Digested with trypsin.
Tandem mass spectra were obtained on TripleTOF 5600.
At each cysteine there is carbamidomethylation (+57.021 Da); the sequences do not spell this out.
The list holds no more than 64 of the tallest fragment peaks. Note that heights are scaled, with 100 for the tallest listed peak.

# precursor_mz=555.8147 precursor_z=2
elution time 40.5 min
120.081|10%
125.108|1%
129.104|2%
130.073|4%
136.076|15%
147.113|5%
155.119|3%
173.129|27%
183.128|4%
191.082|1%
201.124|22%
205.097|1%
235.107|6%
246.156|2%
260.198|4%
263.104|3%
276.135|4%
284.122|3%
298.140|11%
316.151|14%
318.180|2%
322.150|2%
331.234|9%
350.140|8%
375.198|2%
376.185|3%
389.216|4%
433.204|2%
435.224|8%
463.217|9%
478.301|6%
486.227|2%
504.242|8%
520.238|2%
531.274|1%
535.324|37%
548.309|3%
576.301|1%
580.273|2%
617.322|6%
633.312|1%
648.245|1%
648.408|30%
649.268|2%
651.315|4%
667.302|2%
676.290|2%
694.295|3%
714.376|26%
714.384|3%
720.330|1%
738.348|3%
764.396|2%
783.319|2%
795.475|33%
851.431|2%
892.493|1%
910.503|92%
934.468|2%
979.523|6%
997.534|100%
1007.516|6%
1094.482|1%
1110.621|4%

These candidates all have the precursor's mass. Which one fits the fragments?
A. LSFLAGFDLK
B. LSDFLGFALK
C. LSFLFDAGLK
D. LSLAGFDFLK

B, i.e. LSDFLGFALK.

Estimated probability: 0.99
Interpreted peaks: {"997.534": "y9", "910.503": "y8", "535.324": "y5", "795.475": "y7", "648.408": "y6", "173.129": "a2", "201.124": "b2", "316.151": "b3", "298.140": "b3-H2O", "120.081": "imm(F)", "463.217": "b4", "331.234": "y3", "435.224": "a4", "235.107": "int(DF-CO)", "979.523": "y9-H2O", "478.301": "y4", "147.113": "y1", "276.135": "int(GFA)", "260.198": "y2", "1110.621": "p", "389.216": "int(LGFA)", "548.309": "a5", "376.185": "int(DFL)", "263.104": "int(DF)", "851.431": "b8", "318.180": "int(FLG)", "892.493": "y8-H2O", "205.097": "int(GF)", "576.301": "b5"}